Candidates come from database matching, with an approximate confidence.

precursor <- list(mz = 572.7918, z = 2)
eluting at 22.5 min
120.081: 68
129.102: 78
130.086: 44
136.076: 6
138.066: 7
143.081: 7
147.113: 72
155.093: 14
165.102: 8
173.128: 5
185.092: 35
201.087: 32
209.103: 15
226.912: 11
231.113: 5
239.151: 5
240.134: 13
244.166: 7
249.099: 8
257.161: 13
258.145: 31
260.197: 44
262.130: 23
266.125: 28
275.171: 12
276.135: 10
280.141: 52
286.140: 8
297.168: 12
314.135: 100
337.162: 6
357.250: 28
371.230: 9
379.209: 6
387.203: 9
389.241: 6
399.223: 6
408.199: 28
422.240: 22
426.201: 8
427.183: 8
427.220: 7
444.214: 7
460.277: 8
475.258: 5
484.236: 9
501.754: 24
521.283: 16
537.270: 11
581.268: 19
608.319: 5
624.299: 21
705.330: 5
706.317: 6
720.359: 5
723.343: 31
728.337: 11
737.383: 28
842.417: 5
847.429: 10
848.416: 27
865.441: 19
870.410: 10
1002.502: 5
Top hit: AAHQLSDFQK
Reliability: very high, 99%
Modified residues: none | Chemical formula: C50H77N15O16 | Precursor mass error: +1.5 ppm | Backbone bonds with an ion: 8 of 9 | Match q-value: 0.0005 | Source protein: Calexcitin B (Q95P71) | Measured neutral mass: 1143.569 Da | Stretches of unproven order: none
Ion assignments:
ion	m/z
y1-H2O	129.102
y1	147.113
imm F	120.081
b3	280.141
y1-NH3	130.086
y2-NH3	258.145
b7	723.343
HQ internal	266.125
b4	408.199
y6	737.383
y7-NH3	848.416
y8++	501.754
b3-H2O	262.130
y3	422.240
y5	624.299
y7	865.441
b5	521.283
AH internal	209.103
y2-H2O	257.161
y2	275.171
y4	537.270
y7-H2O	847.429
FQ internal	276.135
b8	870.410
b2	143.081
b7-NH3	706.317
HQL internal	379.209
AHQ internal	337.162
y6-NH3	720.359
y8	1002.502
b6	608.319
b7-H2O	705.330
a8	842.417

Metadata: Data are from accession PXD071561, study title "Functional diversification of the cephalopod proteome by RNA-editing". Material from Doryteuthis pealeii was analysed. Multi-protease digestion; acetyl-lysine, ADP-ribosylation remnant (snake venom phosphodiesterase) and ubiquitin remnant enrichments with matching abundance runs; LC-MS/MS on an Orbitrap Exploris 480. The protein sample was treated with trypsin for digestion. Note that the data were acquired on Orbitrap Exploris 480 with HCD fragmentation.